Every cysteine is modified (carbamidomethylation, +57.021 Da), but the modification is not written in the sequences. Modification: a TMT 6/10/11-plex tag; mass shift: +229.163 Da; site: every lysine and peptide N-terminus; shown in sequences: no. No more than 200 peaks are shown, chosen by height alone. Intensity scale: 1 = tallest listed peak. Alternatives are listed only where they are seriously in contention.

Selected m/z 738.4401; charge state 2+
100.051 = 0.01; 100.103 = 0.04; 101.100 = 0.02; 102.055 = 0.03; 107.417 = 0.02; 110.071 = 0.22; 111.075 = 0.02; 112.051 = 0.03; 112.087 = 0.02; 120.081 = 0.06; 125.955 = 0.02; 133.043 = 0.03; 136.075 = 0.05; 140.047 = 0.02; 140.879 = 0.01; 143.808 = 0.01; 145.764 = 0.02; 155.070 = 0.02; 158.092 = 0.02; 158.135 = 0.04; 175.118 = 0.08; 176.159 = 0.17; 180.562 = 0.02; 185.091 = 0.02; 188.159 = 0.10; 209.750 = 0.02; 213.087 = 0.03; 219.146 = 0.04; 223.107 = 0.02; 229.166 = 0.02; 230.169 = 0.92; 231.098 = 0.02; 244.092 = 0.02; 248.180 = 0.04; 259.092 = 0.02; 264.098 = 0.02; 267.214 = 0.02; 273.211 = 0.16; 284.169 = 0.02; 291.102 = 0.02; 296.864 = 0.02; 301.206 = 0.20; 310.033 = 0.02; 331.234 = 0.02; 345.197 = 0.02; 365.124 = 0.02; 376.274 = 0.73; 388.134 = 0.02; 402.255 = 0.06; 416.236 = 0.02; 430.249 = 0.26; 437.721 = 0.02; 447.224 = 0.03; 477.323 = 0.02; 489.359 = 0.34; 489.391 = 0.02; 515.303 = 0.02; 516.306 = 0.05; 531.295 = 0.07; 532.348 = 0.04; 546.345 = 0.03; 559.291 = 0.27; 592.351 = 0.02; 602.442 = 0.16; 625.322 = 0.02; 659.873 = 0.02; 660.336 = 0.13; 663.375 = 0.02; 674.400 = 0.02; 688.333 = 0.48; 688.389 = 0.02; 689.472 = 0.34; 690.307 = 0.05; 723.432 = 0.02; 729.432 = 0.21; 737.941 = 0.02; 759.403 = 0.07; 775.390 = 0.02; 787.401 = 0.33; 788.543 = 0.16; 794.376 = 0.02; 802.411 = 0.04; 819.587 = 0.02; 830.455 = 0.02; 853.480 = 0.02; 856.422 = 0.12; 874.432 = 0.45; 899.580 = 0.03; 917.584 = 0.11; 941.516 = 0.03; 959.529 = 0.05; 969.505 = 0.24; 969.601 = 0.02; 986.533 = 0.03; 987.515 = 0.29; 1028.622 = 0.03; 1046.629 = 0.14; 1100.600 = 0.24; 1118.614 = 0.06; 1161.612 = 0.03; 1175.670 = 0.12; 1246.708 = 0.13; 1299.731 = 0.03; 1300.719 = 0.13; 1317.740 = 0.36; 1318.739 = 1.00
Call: AEEEVSIIK
Certainty: 99%
Alternative assignments: n/a
Chemical formula: C60[13C]8H116N12[15N]2O21 | Monoisotopic mass: 1474.8649 Da | Precursor error: +0.5 ppm | Matched intensity: 64% | Bond coverage: 8 of 8 | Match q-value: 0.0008 | From protein: CAP-Gly domain-containing protein (NEMVEDRAFT_v1g129078, A7SRR5) | Taxon: Nematostella vectensis | Neutral mass: 1474.866 Da | Order not shown by the fragments: none
Matched peaks: imm(E) at 102.055; tag ion at 230.169; internal EE-CO at 231.098; internal EE at 259.092; a1 at 273.211; b1 at 301.206; y1 at 376.274; internal EEE at 388.134; a2 at 402.255; b2 at 430.249; y2 at 489.359; y7-NH3++ at 515.303; a3 at 531.295; b3 at 559.291; y3 at 602.442; a4 at 660.336; b4 at 688.333; y4 at 689.472; precursor-H2O++ at 729.432; a5 at 759.403; b5 at 787.401; y5 at 788.543; b6-H2O at 856.422; b6 at 874.432; y6-H2O at 899.580; y6 at 917.584; b7-H2O at 969.505; b7 at 987.515; y7-H2O at 1028.622; y7 at 1046.629; b8 at 1100.600; y8 at 1175.670

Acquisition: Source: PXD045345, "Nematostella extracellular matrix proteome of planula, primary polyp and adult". The sample was prepared from Nematostella vectensis. Experimental condition: material: decellularized mesoglea (extracellular matrix). Peptides were generated by digestion with trypsin. Spectra from Q Exactive.